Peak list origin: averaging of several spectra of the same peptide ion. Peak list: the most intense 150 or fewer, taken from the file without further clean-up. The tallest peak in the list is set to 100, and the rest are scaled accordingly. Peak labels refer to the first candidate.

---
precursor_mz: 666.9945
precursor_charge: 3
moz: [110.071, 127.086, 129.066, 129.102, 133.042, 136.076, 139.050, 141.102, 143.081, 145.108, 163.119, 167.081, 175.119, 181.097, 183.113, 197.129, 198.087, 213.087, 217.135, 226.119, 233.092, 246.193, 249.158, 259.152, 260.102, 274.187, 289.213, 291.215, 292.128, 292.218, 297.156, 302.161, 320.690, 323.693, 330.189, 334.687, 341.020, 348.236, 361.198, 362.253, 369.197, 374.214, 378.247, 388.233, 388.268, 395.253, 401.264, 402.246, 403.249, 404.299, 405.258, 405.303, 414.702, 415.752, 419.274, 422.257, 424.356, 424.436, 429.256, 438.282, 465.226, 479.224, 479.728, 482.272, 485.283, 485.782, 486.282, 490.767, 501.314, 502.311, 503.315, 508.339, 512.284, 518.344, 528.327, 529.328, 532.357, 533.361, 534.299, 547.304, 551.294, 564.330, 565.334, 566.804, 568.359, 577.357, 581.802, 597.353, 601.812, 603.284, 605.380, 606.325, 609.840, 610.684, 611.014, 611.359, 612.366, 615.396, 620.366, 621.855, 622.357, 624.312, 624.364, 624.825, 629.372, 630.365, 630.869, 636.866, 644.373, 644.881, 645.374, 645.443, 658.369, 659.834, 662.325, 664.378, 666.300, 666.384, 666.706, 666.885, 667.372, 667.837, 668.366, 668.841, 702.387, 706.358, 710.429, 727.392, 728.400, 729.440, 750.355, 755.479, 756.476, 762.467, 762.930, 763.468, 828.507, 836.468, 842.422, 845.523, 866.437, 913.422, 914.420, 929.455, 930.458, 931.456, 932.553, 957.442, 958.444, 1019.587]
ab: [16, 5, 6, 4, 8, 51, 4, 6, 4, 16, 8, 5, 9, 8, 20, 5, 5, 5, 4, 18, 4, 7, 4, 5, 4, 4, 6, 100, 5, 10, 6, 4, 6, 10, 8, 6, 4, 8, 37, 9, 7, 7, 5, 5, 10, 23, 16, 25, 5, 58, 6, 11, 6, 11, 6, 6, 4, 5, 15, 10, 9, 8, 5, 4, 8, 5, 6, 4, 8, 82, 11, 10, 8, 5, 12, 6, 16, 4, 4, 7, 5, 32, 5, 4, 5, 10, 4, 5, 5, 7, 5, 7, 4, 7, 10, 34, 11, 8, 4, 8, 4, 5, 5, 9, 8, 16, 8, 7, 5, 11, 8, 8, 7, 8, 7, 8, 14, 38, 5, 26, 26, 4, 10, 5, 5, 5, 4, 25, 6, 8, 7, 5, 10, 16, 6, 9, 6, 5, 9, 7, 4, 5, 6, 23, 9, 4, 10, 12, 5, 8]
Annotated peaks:
m/z 291.215: y1+
m/z 404.299: y2+
m/z 136.076: immonium Y
m/z 564.330: y3+
m/z 727.392: y4+
m/z 929.455: y6+
m/z 395.253: b2+
m/z 145.108: whole tag
m/z 110.071: immonium H
m/z 957.442: b6+
m/z 405.303: y2+ iso1
m/z 508.339: b3+
m/z 292.218: y1+ iso1
m/z 930.458: y6+ iso1
m/z 842.422: y5+
m/z 465.226: y6++
m/z 479.224: b6++
m/z 133.042: immonium C(cam)
m/z 547.304: y3-NH3+
m/z 414.702: b5++
m/z 728.400: y4+ iso1
m/z 334.687: b4++
m/z 565.334: y3+ iso1
m/z 958.444: b6+ iso1
m/z 479.728: b6++ iso1
m/z 931.456: y6+ iso2
m/z 274.187: y1-NH3+
Candidates, best first:
- (itraq4)-LHLC(cam)C(cam)EISDYC(cam)LK(itraq4), very strong, 99%
Modified residues: an iTRAQ 4-plex tag on the N-terminus, carbamidomethylation on C4, carbamidomethylation on C5, carbamidomethylation on C11 and an iTRAQ 4-plex tag on K13 | Monoisotopic mass: 1997.9617 Da | Matched intensity: 31% | Backbone bonds with an ion: 11 of 12

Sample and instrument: The sample was obtained from Plasmodium falciparum. The technique used to fragment the peptides was HCD.